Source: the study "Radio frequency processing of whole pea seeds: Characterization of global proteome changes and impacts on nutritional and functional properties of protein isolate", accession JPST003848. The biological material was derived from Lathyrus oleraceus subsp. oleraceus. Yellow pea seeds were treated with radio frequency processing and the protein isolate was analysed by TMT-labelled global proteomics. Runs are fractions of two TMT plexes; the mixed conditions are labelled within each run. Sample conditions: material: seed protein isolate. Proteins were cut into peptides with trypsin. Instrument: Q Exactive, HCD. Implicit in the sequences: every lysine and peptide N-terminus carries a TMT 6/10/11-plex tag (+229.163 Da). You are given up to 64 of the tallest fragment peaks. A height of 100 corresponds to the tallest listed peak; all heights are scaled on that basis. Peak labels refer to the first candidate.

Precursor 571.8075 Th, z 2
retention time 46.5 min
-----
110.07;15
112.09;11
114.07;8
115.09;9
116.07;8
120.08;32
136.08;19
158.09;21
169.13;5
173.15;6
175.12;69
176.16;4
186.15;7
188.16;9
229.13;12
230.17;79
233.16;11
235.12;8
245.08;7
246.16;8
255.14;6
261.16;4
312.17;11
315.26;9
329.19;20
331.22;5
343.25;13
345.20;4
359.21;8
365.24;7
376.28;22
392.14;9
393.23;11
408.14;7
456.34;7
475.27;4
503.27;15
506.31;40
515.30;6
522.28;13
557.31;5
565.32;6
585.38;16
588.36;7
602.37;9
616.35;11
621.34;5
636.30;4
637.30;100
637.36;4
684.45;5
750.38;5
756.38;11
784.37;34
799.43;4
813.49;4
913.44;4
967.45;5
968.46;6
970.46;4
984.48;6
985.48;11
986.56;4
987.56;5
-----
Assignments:
* 175.12 = y1 +R
* 246.16 = y2 +A
* 506.31 = y4 +FI
* 621.34 = y5 +D
* 750.38 = y6 +E
* 393.23 = b1 +Y
* 522.28 = b2 +E
* 637.30 = b3 +D
* 784.37 = b4 +F
* 158.09 = y1-NH3
* 229.13 = y2-NH3
* 365.24 = a1
* 756.38 = a4
* 233.16 = internal FI-CO
* 245.08 = internal ED
* 261.16 = internal FI
* 392.14 = internal EDF
* 112.09 = R-NH3 immonium
* 120.08 = F immonium
* 136.08 = Y immonium
* 230.17 = intact tag
First choice: YEDFIAR
ID confidence: firm, 99%
PTMs: only the fixed ones; Chemical formula: C50[13C]4H80N11[15N]O15; Error: +3.0 ppm; Intensity explained: 60%; Backbone bonds with an ion: 6 of 6; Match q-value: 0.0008; Protein match: Calcium-binding protein cml13 (KIW84_025253, A0A9D5B8R2); Stretches of unproven order: none
Probably co-isolated: LIEVEGPR [z=2] - y3 329.19, b2 456.34, y5 557.31, b3 585.38, b4 684.45, y7 799.43, b5 813.49